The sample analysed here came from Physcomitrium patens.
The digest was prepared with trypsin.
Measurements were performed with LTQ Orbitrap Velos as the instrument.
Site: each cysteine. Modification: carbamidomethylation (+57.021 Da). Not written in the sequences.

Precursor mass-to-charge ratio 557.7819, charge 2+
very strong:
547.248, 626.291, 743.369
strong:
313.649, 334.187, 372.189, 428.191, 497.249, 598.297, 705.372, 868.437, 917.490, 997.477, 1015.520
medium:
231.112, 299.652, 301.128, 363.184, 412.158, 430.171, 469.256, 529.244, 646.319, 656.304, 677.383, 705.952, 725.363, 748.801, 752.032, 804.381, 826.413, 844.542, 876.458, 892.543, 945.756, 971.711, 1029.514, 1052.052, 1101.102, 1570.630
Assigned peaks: 547.248 (y4), 646.319 (y5), 743.369 (y6), 372.189 (b3), 705.372 (b6), 868.437 (b7), 997.477 (b8), 529.244 (y4-H2O), 725.363 (y6-H2O), 363.184 (y6-H2O²⁺), 231.112 (a2), 301.128 (HY internal), 334.187 (PVH internal), 412.158 (HYE-H2O internal), 430.171 (HYE internal), 497.249 (PVHY internal), 626.291 (PVHYE internal)
Call: (pyro)-QFLPVHYEV
Match probability: 0.99
Modifications: cyclisation to pyroglutamate on the N-terminus; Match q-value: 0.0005; Source protein: Phosphatidic acid phosphatase type 2/haloperoxidase domain-containing protein (LOC112281454, A0A2K1KLR3); Protein's organism: Physcomitrium patens; Observed mass: 1113.549 Da; Order not shown by the fragments: Q1-L3